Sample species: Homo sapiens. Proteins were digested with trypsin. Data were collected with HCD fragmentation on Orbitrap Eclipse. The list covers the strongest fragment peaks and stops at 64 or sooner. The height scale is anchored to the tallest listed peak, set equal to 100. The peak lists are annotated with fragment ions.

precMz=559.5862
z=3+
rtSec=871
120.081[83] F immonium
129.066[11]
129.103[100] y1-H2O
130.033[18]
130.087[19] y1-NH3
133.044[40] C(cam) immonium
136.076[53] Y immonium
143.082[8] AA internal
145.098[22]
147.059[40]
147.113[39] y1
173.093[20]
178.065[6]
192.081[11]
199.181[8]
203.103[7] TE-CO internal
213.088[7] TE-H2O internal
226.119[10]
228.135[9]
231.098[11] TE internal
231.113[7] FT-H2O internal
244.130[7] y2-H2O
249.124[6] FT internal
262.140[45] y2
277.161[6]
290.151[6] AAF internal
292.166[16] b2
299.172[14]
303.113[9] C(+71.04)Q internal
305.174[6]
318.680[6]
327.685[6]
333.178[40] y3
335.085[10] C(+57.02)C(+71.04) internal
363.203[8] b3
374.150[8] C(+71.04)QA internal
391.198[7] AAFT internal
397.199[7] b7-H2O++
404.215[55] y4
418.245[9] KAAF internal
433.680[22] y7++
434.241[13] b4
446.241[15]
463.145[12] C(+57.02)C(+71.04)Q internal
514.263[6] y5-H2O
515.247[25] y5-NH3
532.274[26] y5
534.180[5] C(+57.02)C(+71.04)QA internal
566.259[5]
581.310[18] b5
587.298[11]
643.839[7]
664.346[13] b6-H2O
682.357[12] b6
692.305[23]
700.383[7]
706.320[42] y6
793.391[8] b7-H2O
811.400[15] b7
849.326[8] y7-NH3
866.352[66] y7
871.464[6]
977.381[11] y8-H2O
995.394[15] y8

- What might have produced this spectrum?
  {"YKAAFTEC(+57.02)C(+71.04)QAADK": "90%"}

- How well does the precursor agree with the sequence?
  Compared with the calculated m/z (559.5851), the error amounts to +2.0 ppm.